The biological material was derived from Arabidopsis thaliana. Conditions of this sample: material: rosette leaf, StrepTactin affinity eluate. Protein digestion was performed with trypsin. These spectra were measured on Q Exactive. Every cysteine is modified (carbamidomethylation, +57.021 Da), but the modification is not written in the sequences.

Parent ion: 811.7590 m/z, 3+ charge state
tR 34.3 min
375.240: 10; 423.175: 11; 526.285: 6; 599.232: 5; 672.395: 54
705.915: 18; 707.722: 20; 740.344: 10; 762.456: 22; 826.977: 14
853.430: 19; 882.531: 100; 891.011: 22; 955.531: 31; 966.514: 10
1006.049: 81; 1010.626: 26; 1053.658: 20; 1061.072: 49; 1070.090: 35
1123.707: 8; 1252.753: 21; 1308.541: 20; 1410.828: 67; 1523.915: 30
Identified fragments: b3 = 423.18; PSLID internal = 526.29; y6 = 672.40; y13++ = 705.92; y14++ = 762.46; y15++ = 826.98; y8 = 882.53; y16++ = 891.01; y17++ = 955.53; y18++ = 1006.05; y9 = 1010.63; y19-H2O++ = 1061.07; y19++ = 1070.09; y10 = 1123.71; y11 = 1252.75; y13 = 1410.83; y14 = 1523.92
Interpretation: MYQTEQELGTEIKPIPSLIDK - high, 99%
Formula: C108H177N25O36S; Theoretical neutral mass: 2432.2509 Da; Precursor error: +1.8 ppm; Observed mass: 2432.255 Da; Order not shown by the fragments: M1-Y2, G9-T10, P14-I15, P16-K21